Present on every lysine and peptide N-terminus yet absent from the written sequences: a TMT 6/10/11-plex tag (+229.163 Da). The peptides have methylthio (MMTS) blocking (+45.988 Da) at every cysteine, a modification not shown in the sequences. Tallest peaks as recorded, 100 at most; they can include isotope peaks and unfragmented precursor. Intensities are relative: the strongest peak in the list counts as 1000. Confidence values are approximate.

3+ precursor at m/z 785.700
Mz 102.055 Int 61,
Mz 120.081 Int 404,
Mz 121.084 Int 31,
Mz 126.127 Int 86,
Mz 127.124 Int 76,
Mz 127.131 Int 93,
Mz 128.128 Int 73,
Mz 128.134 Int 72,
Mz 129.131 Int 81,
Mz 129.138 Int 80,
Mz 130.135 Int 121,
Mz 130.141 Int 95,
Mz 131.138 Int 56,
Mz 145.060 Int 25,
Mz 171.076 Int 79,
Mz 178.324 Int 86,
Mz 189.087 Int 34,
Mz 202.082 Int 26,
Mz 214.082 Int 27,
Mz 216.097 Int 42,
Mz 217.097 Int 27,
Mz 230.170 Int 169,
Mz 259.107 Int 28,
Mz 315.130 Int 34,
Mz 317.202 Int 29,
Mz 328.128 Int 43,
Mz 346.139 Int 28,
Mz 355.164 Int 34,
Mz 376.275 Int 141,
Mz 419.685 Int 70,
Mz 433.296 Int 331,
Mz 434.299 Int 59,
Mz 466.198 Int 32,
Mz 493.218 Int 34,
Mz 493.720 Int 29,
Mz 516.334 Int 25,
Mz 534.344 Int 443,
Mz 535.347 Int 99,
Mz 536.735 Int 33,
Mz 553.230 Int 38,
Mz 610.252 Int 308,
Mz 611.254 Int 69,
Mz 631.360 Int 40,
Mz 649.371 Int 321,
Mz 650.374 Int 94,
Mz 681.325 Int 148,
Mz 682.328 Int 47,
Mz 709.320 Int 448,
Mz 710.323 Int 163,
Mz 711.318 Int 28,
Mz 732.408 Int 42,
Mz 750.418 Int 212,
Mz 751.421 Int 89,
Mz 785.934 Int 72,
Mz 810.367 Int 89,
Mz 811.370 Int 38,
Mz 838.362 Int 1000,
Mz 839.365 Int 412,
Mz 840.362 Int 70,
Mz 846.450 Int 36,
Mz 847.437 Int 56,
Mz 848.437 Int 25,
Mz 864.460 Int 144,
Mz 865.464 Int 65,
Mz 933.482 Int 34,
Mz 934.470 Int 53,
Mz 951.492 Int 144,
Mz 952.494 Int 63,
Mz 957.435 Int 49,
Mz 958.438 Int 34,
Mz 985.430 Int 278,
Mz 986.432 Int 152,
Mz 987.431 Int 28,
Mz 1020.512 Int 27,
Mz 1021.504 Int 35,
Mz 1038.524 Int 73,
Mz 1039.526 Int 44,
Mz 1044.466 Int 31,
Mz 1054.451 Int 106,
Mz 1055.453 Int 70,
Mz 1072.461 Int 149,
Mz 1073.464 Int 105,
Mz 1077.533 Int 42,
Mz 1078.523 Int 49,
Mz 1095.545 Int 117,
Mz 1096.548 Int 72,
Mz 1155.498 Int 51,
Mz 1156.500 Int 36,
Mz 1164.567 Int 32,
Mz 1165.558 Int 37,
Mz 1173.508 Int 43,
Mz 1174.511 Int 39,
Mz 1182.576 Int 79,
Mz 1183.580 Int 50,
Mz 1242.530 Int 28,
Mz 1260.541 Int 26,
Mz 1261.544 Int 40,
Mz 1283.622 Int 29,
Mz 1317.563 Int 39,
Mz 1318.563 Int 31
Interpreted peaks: y1 +K = 376.275; y2 +G = 433.296; y3 +T = 534.344; y4 +D = 649.371; y5 +T = 750.418; y6 +N = 864.460; y7 +S = 951.492; y8 +S = 1038.524; y9 +G = 1095.545; y10 +S = 1182.576; y11 +T = 1283.622; b1 +S = 317.202; b2 +C = 466.198; b3 +S = 553.230; b4 +G = 610.252; b5 +V = 709.320; b6 +E = 838.362; b7 +F = 985.430; b8 +S = 1072.461; b9 +T = 1173.508; b10 +S = 1260.541; b11 +G = 1317.563; y3-H2O = 516.334; y4-H2O = 631.360; y5-H2O = 732.408; y6-H2O = 846.450; y6-NH3 = 847.437; y7-H2O = 933.482; y7-NH3 = 934.470; y8-H2O = 1020.512; y8-NH3 = 1021.504; y9-H2O = 1077.533; y9-NH3 = 1078.523; y10-H2O = 1164.567; y10-NH3 = 1165.558; b8-H2O = 1054.451; b9-H2O = 1155.498; b10-H2O = 1242.530; a5 = 681.325; a6 = 810.367; a7 = 957.435; a8 = 1044.466; int SG = 145.060; int ST-H2O = 171.076; int ST = 189.087; int SN = 202.082; int NT = 216.097; E immonium = 102.055; F immonium = 120.081; cleaved tag = 230.170; reporter ion = 126.127; reporter ion = 127.124; reporter ion = 127.131; reporter ion = 128.128; reporter ion = 128.134; reporter ion = 129.131; reporter ion = 129.138; reporter ion = 130.135; reporter ion = 130.141; reporter ion = 131.138; F immonium+i = 121.084; y2+i = 434.299; y3+i = 535.347; b4+i = 611.254; y4+i = 650.374; a5+i = 682.328; b5+i = 710.323; y5+i = 751.421; a6+i = 811.370; b6+i = 839.365; b6+2i = 840.362; y6-NH3+i = 848.437; y6+i = 865.464; y7+i = 952.494; a7+i = 958.438; b7+i = 986.432; b7+2i = 987.431; y8+i = 1039.526; b8-H2O+i = 1055.453; b8+i = 1073.464; y9+i = 1096.548; b9-H2O+i = 1156.500; b9+i = 1174.511; y10+i = 1183.580; b11+i = 1318.563
Top candidate: SCSGVEFSTSGSSNTDTGK
Probability correct: 99%
PTMs: only the fixed ones
Molecular formula: C89[13C]8H157N23[15N]2O38S2
Calculated monoisotopic mass: 2354.0772 Da
Explained intensity: 94%
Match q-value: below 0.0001
Protein match: Non-selective voltage-gated ion channel VDAC2 (Vdac2, Q60930)
Residues: 47-65
Precursor neutral mass: 2354.078 Da
Order not fixed by the main ion series: none

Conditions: Sample species: Mus musculus. Conditions of this sample: strain: C57BL/6J; material: quadriceps muscle; extract: TiO2 phosphopeptide enrichment (acetyl-lysine flow-through); sex: female; mixed groups: young, aged, aged + Corylin, pooled reference. The sample was digested using trypsin. Instrument used: Orbitrap Fusion Lumos.